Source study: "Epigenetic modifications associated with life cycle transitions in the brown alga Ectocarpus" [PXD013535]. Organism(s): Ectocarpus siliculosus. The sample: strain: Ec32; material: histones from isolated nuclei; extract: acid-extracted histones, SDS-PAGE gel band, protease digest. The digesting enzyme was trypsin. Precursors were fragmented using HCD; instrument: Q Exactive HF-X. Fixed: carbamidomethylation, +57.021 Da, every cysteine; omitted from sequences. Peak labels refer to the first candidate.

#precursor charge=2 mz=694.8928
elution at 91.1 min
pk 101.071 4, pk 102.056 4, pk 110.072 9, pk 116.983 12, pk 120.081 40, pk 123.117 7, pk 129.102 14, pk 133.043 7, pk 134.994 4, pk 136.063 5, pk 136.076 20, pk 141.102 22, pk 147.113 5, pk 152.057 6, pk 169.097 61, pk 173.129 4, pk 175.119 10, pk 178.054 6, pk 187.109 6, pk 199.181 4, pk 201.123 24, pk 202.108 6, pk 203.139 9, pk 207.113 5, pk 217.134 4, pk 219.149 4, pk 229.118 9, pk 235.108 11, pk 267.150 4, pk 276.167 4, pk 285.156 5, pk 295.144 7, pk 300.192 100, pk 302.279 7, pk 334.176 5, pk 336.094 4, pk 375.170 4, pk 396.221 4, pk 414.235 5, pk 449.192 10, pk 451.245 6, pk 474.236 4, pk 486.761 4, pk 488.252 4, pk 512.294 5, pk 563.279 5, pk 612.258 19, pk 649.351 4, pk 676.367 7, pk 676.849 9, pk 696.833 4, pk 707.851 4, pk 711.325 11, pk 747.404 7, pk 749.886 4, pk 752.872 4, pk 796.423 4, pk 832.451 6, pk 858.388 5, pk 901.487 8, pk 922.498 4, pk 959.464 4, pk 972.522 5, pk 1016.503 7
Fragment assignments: 203.139 is y2 +AL; 300.192 is y3 +P; 235.108 is b2 +YA; 334.176 is b3 +V; 563.279 is b6 +ASA; 676.367 is b7 +L; 747.404 is b8 +A; 474.236 is b5-H2O; 972.522 is b11-H2O; 207.113 is a2; 136.076 is imm Y
Sequence: YAVASALAATAVPAL
Estimated confidence: 99%
Mods: none | Elemental formula: C64H105N15O19 | Calculated mass: 1387.7711 Da | Mass error: -0.0 ppm | Share of listed intensity explained: 29% | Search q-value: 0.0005 | From protein: Large ribosomal subunit protein uL4 C-terminal domain-containing protein (Esi_0454_0002, D7G1N6) | Protein positions: 120-134 | Species: Ectocarpus siliculosus | Cleavage: one end was not made by the enzyme